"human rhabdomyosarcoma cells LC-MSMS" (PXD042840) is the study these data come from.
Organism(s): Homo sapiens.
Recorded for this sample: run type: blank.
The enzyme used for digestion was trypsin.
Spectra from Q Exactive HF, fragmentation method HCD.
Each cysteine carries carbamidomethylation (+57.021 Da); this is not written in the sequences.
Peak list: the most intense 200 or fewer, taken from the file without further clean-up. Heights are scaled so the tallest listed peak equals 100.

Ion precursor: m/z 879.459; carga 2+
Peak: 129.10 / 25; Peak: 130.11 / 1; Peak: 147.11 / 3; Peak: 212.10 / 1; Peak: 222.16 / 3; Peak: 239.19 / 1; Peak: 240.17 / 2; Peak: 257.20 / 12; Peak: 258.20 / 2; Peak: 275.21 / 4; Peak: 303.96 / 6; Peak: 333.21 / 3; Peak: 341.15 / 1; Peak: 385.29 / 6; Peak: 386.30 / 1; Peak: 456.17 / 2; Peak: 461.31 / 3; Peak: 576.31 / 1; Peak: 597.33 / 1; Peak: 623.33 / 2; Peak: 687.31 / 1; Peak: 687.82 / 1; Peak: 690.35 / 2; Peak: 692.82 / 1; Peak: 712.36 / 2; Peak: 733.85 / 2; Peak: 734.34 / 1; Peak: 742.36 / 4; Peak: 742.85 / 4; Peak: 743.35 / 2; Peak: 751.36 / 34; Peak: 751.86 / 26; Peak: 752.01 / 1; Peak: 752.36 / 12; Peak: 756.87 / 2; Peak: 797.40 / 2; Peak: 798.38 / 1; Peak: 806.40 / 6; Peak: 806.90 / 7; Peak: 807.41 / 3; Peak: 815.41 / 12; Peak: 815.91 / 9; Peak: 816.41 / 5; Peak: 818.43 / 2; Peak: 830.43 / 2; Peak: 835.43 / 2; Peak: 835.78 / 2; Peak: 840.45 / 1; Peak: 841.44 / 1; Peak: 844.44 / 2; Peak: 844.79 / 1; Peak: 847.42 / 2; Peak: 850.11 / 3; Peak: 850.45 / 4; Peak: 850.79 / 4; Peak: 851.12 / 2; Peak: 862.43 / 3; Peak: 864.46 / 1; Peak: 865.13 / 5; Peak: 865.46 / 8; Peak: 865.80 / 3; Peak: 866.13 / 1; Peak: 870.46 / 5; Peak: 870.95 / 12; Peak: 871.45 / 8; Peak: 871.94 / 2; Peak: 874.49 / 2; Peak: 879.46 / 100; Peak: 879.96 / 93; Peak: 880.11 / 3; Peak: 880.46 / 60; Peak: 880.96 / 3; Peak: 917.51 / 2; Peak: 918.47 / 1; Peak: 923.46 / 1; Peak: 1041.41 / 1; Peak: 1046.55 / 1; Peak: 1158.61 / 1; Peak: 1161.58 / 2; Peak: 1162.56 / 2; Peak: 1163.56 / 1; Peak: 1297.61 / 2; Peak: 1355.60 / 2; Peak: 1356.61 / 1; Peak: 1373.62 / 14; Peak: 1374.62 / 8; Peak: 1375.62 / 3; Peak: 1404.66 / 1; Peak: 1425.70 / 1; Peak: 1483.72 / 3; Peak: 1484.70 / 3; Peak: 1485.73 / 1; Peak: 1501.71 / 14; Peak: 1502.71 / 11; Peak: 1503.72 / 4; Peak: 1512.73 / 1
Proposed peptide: KKPNEDEVNQDSVKK, 99%
PTMs: none
Molecular formula: C73H124N22O28
Calculated mass: 1756.8955 Da
Bond coverage: 11 of 14
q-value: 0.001
Interpreted peaks: 147.11 [y1+]; 275.21 [y2+]; 461.31 [y4+]; 818.43 [y7+]; 917.51 [y8+]; 1046.55 [y9+]; 1161.58 [y10+]; 1404.66 [y12+]; 1501.71 [y13+]; 751.36 [y13++]; 815.41 [y14++]; 257.20 [b2+]; 597.33 [b5+]; 712.36 [b6+]; 1297.61 [b11+]; 692.82 [b12++]; 1483.72 [b13+]; 742.36 [b13++]; 806.40 [b14++]; 129.10 [y1-H2O+]; 1484.70 [y13-NH3+]; 239.19 [b2-H2O+]; 240.17 [b2-NH3+]; 923.46 [b8-NH3+]; 733.85 [b13-NH3++]; 797.40 [b14-H2O++]; 870.46 [precursor-H2O++]; 870.95 [precursor-NH3++]; 879.46 [precursor++]; 212.10 [int. PN]; 341.15 [int. PNE]; 456.17 [int. PNED]; 130.11 [y1-H2O+ iso1]; 258.20 [b2+ iso1]; 751.86 [y13++ iso1]; 752.36 [y13++ iso2]; 806.90 [b14++ iso1]; 807.41 [b14++ iso2]; 815.91 [y14++ iso1]; 816.41 [y14++ iso2]; 871.45 [precursor-NH3++ iso1]; 879.96 [precursor++ iso1]; 880.46 [precursor++ iso2]; 880.96 [precursor++ iso3]; 1502.71 [y13+ iso1]; 1503.72 [y13+ iso2]